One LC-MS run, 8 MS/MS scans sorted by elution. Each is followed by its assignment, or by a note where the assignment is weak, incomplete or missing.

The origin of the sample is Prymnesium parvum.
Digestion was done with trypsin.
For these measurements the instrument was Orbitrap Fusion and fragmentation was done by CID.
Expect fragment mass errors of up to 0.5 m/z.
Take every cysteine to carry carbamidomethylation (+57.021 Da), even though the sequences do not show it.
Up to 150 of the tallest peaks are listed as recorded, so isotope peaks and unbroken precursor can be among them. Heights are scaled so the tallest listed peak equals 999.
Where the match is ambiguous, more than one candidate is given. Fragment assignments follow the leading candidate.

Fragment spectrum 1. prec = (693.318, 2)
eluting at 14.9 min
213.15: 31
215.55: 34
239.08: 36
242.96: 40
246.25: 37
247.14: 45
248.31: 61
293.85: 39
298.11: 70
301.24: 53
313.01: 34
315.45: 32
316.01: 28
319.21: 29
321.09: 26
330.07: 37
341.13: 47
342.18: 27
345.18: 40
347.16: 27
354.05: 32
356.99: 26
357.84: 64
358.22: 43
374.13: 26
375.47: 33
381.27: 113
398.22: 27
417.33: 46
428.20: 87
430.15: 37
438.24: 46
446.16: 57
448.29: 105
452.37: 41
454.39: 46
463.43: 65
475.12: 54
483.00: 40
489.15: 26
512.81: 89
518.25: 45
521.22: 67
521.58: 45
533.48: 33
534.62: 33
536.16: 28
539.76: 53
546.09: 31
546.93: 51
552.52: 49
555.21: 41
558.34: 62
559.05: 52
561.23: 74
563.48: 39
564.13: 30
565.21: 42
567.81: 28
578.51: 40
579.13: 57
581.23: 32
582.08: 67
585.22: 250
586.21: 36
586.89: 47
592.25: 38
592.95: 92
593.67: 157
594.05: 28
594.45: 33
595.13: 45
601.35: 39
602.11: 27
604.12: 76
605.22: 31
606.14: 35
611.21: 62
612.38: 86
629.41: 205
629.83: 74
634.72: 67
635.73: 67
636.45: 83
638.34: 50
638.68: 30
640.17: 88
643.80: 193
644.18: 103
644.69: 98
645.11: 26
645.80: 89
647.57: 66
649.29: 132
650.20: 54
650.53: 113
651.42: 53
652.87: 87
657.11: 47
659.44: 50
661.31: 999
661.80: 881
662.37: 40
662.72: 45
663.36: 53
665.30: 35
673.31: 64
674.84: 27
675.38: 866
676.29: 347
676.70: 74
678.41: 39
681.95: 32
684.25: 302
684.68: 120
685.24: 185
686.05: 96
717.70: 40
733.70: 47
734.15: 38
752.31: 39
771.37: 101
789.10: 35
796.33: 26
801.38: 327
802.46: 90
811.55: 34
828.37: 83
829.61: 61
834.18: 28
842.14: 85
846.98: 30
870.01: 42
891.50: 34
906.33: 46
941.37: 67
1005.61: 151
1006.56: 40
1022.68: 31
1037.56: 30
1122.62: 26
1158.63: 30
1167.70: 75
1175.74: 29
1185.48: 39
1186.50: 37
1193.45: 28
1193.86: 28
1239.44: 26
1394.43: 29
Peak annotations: 381.27 is y3 | 558.34 is b6 | 585.22 is y5 | 586.21 is y5 M+1 | 593.67 is y11^2+ | 643.80 is y12^2+ | 684.25 is prec-H2O^2+ | 801.38 is b8 | 802.46 is b8 M+1 | 828.37 is y7 | 1005.61 is b10 | 1006.56 is b10 M+1 | 1185.48 is y11 | 1186.50 is y11 M+1 | 1239.44 is b12
Top hit: VTGGQDKDGFSM[+15.9949]K
Chance of being right: 99%

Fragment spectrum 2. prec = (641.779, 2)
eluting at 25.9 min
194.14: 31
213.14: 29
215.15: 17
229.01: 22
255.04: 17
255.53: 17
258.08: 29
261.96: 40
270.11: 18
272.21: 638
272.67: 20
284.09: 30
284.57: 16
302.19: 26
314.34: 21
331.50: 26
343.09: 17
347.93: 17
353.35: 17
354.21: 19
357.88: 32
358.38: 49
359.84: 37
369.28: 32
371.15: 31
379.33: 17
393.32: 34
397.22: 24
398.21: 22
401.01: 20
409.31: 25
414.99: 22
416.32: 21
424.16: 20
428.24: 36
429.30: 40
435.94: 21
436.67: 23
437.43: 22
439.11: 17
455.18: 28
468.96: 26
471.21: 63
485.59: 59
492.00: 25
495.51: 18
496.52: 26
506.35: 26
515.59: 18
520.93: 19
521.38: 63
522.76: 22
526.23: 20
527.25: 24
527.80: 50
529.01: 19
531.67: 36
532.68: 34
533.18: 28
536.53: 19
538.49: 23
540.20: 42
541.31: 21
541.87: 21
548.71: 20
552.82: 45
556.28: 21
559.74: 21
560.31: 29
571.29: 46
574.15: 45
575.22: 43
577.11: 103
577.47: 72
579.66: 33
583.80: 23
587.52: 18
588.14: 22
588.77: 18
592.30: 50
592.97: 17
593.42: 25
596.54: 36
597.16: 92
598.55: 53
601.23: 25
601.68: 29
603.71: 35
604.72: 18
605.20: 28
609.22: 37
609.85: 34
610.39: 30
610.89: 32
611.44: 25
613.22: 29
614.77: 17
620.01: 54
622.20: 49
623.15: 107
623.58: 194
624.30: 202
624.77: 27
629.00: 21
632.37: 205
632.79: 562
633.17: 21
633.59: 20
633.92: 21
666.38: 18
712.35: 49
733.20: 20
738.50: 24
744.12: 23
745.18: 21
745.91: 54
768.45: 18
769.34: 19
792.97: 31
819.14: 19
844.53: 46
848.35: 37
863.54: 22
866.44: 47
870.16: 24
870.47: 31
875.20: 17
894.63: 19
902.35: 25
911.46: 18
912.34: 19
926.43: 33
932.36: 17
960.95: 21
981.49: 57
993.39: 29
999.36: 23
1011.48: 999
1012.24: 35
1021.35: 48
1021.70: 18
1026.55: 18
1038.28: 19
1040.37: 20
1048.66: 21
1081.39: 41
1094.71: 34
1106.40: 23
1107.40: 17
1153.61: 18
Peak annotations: 272.21 is y2 | 284.09 is b3 | 371.15 is b4 | 571.29 is y5 | 597.16 is b6 | 632.79 is prec-H2O^2+ | 712.35 is b7 | 981.49 is y9-H2O | 993.39 is b10-H2O | 1011.48 is b10
Top hit: APDSPEDSPDPR
Chance of being right: 65%

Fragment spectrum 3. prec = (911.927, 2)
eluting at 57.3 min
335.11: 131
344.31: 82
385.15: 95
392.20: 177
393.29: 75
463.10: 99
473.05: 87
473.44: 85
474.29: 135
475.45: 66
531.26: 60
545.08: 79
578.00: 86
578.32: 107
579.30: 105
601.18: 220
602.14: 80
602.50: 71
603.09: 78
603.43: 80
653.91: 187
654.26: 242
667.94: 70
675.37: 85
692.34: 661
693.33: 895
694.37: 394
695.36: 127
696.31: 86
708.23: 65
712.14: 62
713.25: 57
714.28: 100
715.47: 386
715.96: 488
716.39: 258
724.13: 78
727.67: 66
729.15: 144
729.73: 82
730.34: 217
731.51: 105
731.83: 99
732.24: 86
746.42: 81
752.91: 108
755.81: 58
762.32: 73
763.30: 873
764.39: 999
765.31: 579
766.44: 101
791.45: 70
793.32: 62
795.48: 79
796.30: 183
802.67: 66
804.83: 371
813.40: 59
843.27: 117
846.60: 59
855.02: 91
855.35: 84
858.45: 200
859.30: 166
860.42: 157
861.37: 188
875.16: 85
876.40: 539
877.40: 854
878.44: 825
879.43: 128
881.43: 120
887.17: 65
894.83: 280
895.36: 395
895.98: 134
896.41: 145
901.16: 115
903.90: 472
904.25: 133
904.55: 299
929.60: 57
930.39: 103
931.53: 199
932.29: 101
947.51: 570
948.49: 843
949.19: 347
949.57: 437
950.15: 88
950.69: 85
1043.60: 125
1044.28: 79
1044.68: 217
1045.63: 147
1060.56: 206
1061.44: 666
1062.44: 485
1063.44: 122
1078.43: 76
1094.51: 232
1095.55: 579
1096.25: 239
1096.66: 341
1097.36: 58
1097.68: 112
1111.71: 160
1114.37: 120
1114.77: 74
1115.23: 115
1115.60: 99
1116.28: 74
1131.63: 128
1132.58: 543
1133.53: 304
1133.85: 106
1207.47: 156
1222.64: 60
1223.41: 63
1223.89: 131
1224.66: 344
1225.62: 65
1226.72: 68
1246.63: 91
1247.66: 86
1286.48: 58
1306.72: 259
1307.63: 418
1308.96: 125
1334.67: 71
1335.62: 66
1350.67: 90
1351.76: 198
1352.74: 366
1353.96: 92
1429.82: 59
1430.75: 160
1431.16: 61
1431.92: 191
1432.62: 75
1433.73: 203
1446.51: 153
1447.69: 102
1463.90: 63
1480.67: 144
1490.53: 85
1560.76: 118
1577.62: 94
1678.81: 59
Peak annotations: 335.11 is y3 | 392.20 is y4 | 474.29 is y10^2+ | 578.32 is y6 | 601.18 is b5 | 602.14 is b5 M+1 | 692.34 is y7 | 763.30 is y8 | 858.45 is b7-H2O or y9-H2O | 876.40 is b7 or y9 | 903.90 is prec-NH3^2+ | 930.39 is b8-NH3 | 947.51 is y10 | 1060.56 is b9 | 1094.51 is y11 | 1131.63 is b10 | 1222.64 is y12 | 1350.67 is y13
Top hit: DTQQQQFALANDAGSTK
Chance of being right: 99%

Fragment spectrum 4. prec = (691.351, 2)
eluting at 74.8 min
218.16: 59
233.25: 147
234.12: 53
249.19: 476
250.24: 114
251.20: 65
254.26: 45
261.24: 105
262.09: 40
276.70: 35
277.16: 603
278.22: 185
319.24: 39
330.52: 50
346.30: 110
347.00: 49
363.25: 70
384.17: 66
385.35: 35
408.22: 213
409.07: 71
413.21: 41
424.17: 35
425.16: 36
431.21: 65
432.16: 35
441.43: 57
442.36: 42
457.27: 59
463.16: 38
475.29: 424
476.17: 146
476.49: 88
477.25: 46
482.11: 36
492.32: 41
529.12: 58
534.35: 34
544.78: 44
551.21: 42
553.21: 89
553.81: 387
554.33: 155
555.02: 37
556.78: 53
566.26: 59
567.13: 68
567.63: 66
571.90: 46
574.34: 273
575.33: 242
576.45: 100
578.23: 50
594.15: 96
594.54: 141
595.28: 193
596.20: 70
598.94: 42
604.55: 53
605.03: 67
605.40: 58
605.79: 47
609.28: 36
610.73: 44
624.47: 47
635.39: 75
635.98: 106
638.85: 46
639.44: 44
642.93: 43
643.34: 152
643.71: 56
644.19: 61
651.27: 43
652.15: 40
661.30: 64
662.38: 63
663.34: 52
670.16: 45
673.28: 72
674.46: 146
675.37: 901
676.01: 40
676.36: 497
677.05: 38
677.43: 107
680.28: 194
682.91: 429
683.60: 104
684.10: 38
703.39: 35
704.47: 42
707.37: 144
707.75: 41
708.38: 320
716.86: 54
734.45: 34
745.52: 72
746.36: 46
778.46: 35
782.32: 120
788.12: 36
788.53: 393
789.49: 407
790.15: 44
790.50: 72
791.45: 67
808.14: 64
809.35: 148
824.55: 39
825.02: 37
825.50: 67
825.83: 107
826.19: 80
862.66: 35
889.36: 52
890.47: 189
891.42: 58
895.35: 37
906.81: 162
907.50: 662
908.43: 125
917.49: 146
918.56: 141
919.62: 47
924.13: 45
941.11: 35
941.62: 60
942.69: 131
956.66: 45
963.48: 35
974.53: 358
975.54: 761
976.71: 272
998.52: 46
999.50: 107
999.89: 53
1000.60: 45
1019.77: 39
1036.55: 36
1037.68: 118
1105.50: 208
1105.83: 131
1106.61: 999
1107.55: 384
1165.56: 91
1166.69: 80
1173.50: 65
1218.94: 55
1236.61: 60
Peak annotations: 218.16 is y2 | 249.19 is a2 | 277.16 is b2 | 346.30 is y3 | 408.22 is b3 | 409.07 is b3 M+1 | 457.27 is y4-H2O | 475.29 is y4 | 476.17 is y4 M+1 | 553.21 is y10^2+ | 566.26 is a5 | 574.34 is y5 | 594.15 is b5 | 675.37 is y6 | 707.37 is b6 | 788.53 is y7 | 907.50 is b8 | 908.43 is b8 M+1 | 917.49 is y8 | 974.53 is y9 | 1036.55 is b9 | 1105.50 is y10
Top hit: LYMGEITVEQAK
Chance of being right: 99%

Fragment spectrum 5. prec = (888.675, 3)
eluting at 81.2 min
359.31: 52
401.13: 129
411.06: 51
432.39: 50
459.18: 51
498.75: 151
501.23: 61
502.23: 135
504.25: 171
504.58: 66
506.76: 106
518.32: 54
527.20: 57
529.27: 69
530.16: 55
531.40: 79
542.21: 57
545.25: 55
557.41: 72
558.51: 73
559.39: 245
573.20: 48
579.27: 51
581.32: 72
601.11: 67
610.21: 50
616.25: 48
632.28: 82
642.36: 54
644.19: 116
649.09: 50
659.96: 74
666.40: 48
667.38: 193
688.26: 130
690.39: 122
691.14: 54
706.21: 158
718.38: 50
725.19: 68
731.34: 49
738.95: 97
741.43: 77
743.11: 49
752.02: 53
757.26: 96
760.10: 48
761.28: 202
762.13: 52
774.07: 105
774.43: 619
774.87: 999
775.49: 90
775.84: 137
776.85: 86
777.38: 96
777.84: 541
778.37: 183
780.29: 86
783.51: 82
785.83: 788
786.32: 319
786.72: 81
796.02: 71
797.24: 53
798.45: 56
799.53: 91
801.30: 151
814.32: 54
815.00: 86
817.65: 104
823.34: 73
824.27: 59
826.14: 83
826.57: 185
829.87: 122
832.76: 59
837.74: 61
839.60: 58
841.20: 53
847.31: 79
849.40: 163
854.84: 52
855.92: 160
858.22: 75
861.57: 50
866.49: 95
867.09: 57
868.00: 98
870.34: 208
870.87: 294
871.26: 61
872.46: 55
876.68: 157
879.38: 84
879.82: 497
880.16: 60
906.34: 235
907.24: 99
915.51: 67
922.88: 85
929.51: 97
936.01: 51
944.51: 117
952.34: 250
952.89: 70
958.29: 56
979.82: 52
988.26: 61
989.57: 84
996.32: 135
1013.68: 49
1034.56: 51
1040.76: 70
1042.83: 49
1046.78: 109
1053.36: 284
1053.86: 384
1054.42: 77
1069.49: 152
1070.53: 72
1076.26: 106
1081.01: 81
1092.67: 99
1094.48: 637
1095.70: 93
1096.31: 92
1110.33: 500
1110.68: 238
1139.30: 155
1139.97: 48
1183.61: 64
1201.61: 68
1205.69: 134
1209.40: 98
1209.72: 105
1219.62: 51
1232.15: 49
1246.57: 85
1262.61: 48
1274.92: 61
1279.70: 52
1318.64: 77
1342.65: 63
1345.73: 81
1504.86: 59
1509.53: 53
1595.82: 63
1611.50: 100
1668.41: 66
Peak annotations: 498.75 is y8^2+ | 504.25 is y4 | 559.39 is b6 | 667.38 is y5 | 688.26 is b7-H2O | 706.21 is b7 | 777.38 is b8 | 777.84 is y13^2+ | 780.29 is y6-H2O | 798.45 is y6 | 879.82 is y15^2+ | 906.34 is b9 | 907.24 is b9 M+1 | 944.51 is y16^2+ | 996.32 is y8 | 1053.86 is y18^2+ | 1081.01 is b20^2+ | 1110.33 is b11 | 1342.65 is y11 | 1611.50 is b15
Top hit: ASPMGDM[+15.9949]AEGM[+15.9949]PDCEGPTMYDLEK
Chance of being right: 65%
Competing matches: ASPMGDM[+15.9949]AEGMPDCEGPTM[+15.9949]YDLEK, 20%; ASPM[+15.9949]GDMAEGM[+15.9949]PDCEGPTMYDLEK, 15%
These differ only in where the modification sits.

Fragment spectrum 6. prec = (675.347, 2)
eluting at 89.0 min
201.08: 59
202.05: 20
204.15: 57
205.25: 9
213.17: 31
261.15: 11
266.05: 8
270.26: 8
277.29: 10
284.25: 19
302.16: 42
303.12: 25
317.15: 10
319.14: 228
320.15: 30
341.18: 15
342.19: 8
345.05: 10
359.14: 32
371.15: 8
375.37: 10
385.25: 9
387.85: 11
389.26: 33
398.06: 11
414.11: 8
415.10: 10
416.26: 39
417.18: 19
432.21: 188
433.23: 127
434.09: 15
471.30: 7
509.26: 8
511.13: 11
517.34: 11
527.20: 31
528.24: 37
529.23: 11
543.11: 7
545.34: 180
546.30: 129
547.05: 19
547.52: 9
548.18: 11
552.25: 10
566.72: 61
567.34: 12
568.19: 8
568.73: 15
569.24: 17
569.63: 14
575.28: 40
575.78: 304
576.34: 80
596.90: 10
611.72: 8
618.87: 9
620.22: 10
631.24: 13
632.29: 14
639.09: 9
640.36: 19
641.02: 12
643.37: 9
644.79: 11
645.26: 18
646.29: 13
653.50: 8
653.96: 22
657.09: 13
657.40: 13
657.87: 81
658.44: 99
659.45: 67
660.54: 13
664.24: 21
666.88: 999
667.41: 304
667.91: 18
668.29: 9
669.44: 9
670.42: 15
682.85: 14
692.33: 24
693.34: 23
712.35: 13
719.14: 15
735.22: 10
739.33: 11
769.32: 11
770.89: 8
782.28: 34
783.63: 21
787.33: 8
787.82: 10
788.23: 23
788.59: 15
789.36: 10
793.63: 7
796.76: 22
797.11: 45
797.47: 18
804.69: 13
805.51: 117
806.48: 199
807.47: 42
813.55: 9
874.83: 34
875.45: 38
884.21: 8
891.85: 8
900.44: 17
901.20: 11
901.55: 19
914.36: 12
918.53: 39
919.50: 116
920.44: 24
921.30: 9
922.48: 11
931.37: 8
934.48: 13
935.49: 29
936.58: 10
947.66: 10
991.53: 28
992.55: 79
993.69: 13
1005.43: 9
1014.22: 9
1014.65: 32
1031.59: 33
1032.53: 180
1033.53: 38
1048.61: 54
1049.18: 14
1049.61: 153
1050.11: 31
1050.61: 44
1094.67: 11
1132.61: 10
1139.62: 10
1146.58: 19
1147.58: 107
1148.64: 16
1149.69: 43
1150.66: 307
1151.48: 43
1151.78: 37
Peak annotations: 201.08 is b2 | 204.15 is y2 | 319.14 is y3 | 359.14 is b4 | 416.26 is b5 | 432.21 is y4 | 527.20 is b6-H2O | 545.34 is y5 | 575.78 is y11^2+ | 658.44 is y6 | 692.33 is b7 | 805.51 is y7 | 918.53 is b9 | 991.53 is y9 | 1048.61 is y10 | 1149.69 is y11
Top hit: AETGGEFLLLDGK
Chance of being right: 99%

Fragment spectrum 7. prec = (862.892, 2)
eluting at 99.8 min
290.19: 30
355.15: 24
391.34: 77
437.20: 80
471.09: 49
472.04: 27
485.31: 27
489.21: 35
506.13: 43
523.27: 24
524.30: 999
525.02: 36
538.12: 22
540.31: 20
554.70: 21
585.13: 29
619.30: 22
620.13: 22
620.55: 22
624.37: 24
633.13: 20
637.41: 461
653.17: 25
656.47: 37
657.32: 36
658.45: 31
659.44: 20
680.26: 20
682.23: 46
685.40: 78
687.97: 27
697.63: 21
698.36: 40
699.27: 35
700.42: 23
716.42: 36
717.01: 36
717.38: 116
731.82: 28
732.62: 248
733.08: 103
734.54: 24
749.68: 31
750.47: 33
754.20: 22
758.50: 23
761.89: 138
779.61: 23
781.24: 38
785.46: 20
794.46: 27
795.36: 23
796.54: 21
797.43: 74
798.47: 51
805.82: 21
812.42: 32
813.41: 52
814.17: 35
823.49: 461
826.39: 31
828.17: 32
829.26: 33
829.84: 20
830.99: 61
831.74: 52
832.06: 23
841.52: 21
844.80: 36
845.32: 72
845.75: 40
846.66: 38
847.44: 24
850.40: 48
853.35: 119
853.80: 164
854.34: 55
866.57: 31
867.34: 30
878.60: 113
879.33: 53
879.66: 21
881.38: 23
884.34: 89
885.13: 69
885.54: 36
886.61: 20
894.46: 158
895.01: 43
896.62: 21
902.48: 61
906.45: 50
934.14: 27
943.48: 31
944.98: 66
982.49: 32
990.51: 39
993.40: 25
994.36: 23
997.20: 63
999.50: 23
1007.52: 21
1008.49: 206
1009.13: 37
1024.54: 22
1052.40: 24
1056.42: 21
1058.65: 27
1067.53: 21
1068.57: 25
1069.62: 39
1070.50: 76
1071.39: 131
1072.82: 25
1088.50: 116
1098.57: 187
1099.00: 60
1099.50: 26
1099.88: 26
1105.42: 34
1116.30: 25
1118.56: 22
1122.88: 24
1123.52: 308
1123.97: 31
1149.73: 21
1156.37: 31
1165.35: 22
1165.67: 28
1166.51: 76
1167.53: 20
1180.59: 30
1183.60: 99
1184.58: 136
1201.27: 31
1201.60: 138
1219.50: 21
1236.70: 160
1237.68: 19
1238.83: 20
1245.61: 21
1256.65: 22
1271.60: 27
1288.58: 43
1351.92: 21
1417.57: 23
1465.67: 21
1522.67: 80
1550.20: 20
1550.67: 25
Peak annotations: 290.19 is y2 | 437.20 is y3 | 489.21 is b5 | 524.30 is y4 | 637.41 is y5 | 717.38 is b7 | 761.89 is y13^2+ | 813.41 is b8-H2O | 823.49 is y6 | 853.80 is prec-H2O^2+ | 884.34 is b9-H2O | 894.46 is y7 | 902.48 is b9 | 990.51 is y8-H2O | 1008.49 is y8 | 1070.50 is b10-H2O | 1071.39 is b10-NH3 | 1088.50 is b10 | 1123.52 is y9 | 1183.60 is b11-H2O | 1184.58 is b11-NH3 | 1201.60 is b11 | 1236.70 is y10 | 1237.68 is y10 M+1 | 1271.60 is b12-NH3 | 1288.58 is b12 | 1465.67 is y12 | 1550.67 is b14
Top hit: TTGNDLDNAWISFDR
Chance of being right: 99%

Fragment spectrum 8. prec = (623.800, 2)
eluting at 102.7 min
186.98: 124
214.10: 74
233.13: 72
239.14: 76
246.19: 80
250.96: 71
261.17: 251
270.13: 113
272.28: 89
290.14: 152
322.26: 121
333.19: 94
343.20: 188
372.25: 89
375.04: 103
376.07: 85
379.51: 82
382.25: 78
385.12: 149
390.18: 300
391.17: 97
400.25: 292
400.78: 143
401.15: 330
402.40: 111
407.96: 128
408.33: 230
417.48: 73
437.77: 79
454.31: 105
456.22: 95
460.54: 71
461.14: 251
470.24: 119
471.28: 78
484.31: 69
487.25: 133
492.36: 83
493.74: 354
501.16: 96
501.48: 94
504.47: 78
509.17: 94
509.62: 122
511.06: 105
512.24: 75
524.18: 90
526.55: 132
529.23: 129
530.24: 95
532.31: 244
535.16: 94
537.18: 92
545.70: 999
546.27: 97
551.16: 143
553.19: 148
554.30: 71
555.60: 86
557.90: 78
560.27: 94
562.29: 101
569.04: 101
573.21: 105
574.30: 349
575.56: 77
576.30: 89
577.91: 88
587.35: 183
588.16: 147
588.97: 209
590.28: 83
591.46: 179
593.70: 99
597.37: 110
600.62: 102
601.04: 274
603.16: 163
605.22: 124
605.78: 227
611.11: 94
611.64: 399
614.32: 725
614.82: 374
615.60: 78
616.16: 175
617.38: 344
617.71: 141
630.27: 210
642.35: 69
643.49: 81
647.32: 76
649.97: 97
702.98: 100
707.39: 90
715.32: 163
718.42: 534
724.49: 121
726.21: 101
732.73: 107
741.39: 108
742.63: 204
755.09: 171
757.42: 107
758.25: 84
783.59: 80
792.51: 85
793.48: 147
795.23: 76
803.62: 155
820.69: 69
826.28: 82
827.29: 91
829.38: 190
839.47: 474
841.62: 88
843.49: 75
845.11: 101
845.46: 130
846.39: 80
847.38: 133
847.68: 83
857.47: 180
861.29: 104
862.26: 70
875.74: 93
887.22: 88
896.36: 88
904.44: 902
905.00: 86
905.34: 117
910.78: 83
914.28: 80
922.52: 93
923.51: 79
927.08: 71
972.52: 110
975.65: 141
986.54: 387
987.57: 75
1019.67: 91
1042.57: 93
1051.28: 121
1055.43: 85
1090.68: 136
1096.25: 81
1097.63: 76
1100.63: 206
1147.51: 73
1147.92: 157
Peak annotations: 333.19 is y2 | 343.20 is b3 | 372.25 is a4 or y3-H2O | 382.25 is b4-H2O | 390.18 is y3 | 391.17 is y3 M+1 | 400.25 is b4 | 529.23 is b5 | 532.31 is y5 | 545.70 is y9^2+ | 574.30 is y10^2+ | 614.32 is prec-H2O^2+ | 715.32 is b6 | 718.42 is y6 | 829.38 is y7-H2O or a8 | 839.47 is b8-H2O | 847.38 is y7 | 857.47 is b8 | 904.44 is y8 | 1147.51 is y10
Top hit: VGWGEWAAGWK
Chance of being right: 99%